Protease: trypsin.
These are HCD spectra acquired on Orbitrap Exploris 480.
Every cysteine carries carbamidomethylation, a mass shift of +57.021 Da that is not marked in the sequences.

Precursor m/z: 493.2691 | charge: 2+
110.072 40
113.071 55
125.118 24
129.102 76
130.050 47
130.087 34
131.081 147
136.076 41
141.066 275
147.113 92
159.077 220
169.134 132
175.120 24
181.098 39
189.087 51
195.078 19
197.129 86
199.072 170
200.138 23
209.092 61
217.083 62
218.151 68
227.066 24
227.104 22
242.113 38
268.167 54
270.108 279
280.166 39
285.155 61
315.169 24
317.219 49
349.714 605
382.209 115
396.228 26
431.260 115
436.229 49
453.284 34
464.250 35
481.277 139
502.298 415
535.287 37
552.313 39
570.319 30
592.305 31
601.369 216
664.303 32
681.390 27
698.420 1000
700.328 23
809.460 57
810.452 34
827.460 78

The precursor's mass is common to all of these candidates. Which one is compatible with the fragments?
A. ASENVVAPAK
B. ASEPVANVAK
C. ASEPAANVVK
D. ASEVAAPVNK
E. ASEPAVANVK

Candidate B, ASEPVANVAK.

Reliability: very strong
Peaks accounted for:
- 129.102: y1-H2O
- 130.087: y1-NH3
- 131.081: a2
- 141.066: b2-H2O
- 147.113: y1
- 159.077: b2
- 169.134: internal PV-CO
- 189.087: internal SE-CO
- 197.129: internal PV
- 199.072: internal SE-H2O
- 200.138: y2-H2O
- 209.092: internal EP-H2O
- 217.083: internal SE
- 218.151: y2
- 227.104: internal EP
- 268.167: internal PVA
- 270.108: b3-H2O
- 285.155: internal VAN
- 317.219: y3
- 349.714: y7²⁺
- 382.209: internal PVAN
- 431.260: y4
- 481.277: internal PVANV
- 502.298: y5
- 552.313: internal PVANVA
- 601.369: y6
- 681.390: y7-NH3
- 698.420: y7
- 809.460: y8-H2O
- 827.460: y8